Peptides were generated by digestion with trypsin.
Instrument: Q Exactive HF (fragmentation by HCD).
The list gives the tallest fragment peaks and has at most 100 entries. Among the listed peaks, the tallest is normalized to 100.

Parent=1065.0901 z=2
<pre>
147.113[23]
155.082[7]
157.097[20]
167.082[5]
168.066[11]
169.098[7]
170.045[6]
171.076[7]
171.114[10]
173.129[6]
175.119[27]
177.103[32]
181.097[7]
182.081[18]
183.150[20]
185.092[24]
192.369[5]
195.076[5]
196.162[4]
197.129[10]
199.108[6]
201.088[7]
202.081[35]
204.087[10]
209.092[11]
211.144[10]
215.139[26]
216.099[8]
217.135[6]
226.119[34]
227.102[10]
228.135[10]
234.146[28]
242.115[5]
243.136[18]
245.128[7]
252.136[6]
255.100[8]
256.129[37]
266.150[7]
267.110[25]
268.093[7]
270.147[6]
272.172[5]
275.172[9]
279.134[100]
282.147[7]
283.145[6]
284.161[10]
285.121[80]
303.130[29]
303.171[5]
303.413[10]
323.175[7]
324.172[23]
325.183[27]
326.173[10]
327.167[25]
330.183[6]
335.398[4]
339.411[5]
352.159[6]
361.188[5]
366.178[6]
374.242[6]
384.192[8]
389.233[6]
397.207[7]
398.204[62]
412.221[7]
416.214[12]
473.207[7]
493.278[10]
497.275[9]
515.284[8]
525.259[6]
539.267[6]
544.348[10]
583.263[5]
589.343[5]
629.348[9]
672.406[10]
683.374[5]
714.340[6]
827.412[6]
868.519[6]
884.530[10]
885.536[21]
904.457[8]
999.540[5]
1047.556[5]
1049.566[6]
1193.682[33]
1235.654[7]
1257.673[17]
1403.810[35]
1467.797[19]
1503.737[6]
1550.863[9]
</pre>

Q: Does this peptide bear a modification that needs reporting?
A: Yes (oxidation on M12).

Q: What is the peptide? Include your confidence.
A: NSTIVFPLPIDM[Oxidation]LQGIVGAK
ID confidence: 0.99

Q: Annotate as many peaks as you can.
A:
  147.113 y(1)+
  202.081 b(2)+
  228.135 internal VGA
  275.172 y(3)+
  285.121 b(3)-H2O+
  303.130 b(3)+
  326.173 internal PID
  374.242 y(4)+
  398.204 b(4)-H2O+
  416.214 b(4)+
  473.207 internal PIDM[Oxidation]
  497.275 b(5)-H2O+
  515.284 b(5)+
  544.348 y(6)+
  629.348 y(12)++
  672.406 y(7)+
  999.540 y(19)-NH3++
  1047.556 y(10)+
  1257.673 y(12)+

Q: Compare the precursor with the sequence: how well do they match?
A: m/z (calc) = 1065.0874; error = +2.6 ppm.

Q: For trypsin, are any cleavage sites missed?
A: Missed cleavages: none.

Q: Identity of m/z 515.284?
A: m/z 515.284 is due to b(5)+, that is, the first 5 residues (NSTIV), charge 1+.